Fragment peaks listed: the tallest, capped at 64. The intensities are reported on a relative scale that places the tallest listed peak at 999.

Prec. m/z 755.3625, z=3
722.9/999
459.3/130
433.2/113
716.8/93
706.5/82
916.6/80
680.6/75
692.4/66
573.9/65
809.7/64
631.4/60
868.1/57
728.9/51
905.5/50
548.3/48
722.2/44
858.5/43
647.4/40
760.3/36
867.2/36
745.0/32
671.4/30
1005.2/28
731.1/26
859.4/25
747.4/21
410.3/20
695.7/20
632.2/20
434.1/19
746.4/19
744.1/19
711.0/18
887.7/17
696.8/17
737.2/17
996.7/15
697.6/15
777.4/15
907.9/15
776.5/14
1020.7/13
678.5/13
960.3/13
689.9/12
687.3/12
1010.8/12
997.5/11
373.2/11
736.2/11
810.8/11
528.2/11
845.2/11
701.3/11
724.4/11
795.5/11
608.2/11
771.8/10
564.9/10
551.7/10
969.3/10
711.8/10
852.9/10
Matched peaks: 433.2 = y2 +GK[+229.1629]; 548.3 = y3 +D; 647.4 = y4 +V; 905.5 = y6 +EE; 459.3 = b5²⁺; 916.6 = b12²⁺; 573.9 = b7-H3PO4²⁺; 631.4 = b8-H3PO4²⁺; 722.9 = prec-H3PO4³⁺; 434.1 = y2 isotope
First choice: [+229.1629]-K[+229.1629]GTGDC[+57.0215]S[+79.9663]DEEVDGK[+229.1629], probability 90%; [+229.1629]-K[+229.1629]GT[+79.9663]GDC[+57.0215]SDEEVDGK[+229.1629], probability 10%
Mods: a TMT 6/10/11-plex tag on the N-terminus, a TMT 6/10/11-plex tag on K1, carbamidomethylation on C6, phosphorylation on S7 and a TMT 6/10/11-plex tag on K14; Explained intensity: 55%; Cleavages seen: 5 of 13; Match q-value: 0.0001; Taxon: Mus musculus; Stretches of unproven order: K1-D5, C6-D8, G13-K14

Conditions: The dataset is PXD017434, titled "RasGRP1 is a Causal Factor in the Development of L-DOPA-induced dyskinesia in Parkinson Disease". This sample is of Mus musculus origin. Recorded for this sample: material: striatum; treatment: L-DOPA; extract: phosphopeptide enrichment (Fe-NTA). For digestion, trypsin was used. The fragmentation method was CID, and the measurements were made on Orbitrap Fusion. Fragments were measured at unit resolution, so match them within 0.5 m/z.